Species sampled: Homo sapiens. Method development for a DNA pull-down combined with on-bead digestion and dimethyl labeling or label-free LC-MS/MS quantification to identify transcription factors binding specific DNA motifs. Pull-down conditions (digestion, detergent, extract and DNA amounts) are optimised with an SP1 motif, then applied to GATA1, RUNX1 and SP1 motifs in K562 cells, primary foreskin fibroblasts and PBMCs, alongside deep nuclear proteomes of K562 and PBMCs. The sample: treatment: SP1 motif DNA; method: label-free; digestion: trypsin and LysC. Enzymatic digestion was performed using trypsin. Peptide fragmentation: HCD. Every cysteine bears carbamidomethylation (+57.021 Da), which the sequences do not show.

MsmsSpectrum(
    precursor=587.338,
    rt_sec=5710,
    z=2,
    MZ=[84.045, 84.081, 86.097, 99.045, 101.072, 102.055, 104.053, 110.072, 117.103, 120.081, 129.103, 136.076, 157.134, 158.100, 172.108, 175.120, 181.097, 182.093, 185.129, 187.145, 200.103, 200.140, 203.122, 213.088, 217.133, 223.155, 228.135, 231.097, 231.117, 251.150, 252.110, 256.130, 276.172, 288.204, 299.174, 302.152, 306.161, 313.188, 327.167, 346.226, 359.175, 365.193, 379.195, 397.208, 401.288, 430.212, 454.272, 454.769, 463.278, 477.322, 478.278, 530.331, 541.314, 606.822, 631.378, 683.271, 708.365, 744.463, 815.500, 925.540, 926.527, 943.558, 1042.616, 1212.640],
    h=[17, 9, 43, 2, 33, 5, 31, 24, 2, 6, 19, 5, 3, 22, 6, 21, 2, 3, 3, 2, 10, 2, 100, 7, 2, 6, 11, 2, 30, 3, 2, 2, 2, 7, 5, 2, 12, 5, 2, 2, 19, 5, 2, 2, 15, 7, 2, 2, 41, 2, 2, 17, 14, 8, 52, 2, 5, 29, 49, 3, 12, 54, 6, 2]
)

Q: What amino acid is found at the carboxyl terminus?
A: Arginine, R.

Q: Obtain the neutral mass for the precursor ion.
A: By the relation M = (m/z − 1.00728) × 2, M is 1172.661 Da.

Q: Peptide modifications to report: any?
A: No reportable modification.

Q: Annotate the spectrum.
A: 203.122 a2; 943.558 y8; 631.378 y5; 815.500 y7; 86.097 Imm-L/I; 463.278 y8-H2O++; 101.072 Imm-Q; 104.053 Imm-M; 231.117 b2; 744.463 y6; 175.120 y1; 359.175 b3; 84.045 Imm-E-H2O; 530.331 y4; 401.288 y3; 926.527 y8-NH3; 228.135 internal-VQ; 200.103 internal-QA; 213.088 internal-TE-H2O; 288.204 y2; 430.212 b4; 172.108 internal-QA-CO; 102.055 Imm-E; 313.188 internal-QAL; 299.174 internal-VQA; 925.540 y8-H2O; 185.129 internal-AL; 157.134 internal-AL-CO; 231.097 internal-TE; 200.140 internal-VQ-CO

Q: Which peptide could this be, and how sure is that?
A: MVQALTELLR (prob. 99%)
Probably mixed in: HNLITEMVALNPDFKPPADYKPPATR [z=5] - 252.110 b2; 365.193 b3; 478.278 b4; 541.314 y5; 708.365 b6; 1212.640 y11